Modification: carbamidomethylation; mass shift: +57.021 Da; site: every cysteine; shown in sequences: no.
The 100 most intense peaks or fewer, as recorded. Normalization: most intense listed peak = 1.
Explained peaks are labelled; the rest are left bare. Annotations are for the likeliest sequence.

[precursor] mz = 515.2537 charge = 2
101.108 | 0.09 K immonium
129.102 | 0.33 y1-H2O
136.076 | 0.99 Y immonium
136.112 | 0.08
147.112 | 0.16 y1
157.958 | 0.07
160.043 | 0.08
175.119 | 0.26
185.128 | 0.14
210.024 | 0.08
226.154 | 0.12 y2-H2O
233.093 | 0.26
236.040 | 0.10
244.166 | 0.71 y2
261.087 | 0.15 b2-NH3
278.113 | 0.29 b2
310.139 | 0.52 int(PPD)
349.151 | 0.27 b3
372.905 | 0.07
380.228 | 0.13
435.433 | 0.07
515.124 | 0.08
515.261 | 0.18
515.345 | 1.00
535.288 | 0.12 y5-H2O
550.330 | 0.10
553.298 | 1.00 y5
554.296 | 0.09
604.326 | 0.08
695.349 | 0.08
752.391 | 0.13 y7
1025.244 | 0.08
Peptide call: YNAQPPDPK
Certainty: 0.99
PTMs: none
Monoisotopic mass: 1028.4927 Da
Mass error: +0.1 ppm
Share of listed intensity explained: 62%
Order not fixed by the main ion series: Y1-N2, P5-D7

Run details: Protease: trypsin. MS2 spectra: HCD, acquired on Q Exactive.